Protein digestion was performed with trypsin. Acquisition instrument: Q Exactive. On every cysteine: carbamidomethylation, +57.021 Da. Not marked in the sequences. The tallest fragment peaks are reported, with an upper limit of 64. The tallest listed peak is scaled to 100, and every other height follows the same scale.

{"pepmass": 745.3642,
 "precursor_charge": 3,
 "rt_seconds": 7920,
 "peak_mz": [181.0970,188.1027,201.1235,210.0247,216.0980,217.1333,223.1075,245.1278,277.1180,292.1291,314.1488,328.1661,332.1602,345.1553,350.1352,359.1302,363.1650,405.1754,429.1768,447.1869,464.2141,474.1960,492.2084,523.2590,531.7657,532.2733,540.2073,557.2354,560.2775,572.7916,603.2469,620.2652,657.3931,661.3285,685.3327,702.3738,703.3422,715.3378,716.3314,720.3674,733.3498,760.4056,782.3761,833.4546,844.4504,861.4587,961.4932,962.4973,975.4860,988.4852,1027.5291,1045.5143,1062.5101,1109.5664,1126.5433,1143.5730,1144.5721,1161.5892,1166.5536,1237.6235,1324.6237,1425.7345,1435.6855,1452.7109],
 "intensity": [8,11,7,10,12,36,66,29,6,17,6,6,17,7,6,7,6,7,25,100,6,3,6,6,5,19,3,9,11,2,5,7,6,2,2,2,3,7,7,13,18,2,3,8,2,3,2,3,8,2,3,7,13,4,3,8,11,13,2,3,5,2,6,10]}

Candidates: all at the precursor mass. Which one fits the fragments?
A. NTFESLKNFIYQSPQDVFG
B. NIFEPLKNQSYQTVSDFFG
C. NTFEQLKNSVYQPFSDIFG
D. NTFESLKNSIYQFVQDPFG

NTFEQLKNSVYQPFSDIFG, listed as C.

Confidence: firm
Fragment annotation:
223.11  y2+
782.38  y7+
216.10  b2+
363.17  b3+
492.21  b4+
620.27  b5+
733.35  b6+
861.46  b7+
975.49  b8+
1062.51  b9+
531.77  b9++
1161.59  b10+
1452.71  b12+
345.16  b3-H2O+
474.20  b4-H2O+
603.25  b5-NH3+
715.34  b6-H2O+
716.33  b6-NH3+
523.26  b9-NH3++
1143.57  b10-H2O+
1144.57  b10-NH3+
572.79  b10-NH3++
1435.69  b12-NH3+
188.10  a2+
464.21  a4+
833.45  a7+
314.15  PFS-H2O internal
332.16  PFS internal
350.14  FSD internal
405.18  FEQ internal
447.19  PFSD internal